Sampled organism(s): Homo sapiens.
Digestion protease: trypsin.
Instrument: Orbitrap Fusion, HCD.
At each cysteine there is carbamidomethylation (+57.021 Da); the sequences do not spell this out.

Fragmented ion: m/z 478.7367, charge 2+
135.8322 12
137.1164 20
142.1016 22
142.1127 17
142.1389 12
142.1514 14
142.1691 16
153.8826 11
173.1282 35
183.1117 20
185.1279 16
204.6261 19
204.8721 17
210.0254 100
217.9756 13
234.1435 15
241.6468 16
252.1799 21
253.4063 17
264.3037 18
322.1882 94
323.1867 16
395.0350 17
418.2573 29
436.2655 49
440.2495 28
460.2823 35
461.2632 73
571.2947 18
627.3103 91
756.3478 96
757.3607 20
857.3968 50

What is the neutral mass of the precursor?
Evaluating 2 × (m/z − 1.00728) gives 955.459 Da.

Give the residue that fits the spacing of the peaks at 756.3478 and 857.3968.
The gap is 101.0490, which matches threonine (T), residue mass 101.0477.

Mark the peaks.
185.1279 = y1 +R[Label:13C(6)15N(4)], 627.3103 = y5, 756.3478 = y6 +E, 857.3968 = y7 +T, 183.1117 = b2-H2O, 173.1282 = a2

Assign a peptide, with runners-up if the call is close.
VTEGQQER[Label:13C(6)15N(4)] (confidence 99%)

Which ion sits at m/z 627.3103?
m/z 627.3103 is due to y5, that is, the last 5 residues (GQQER), charge 1+.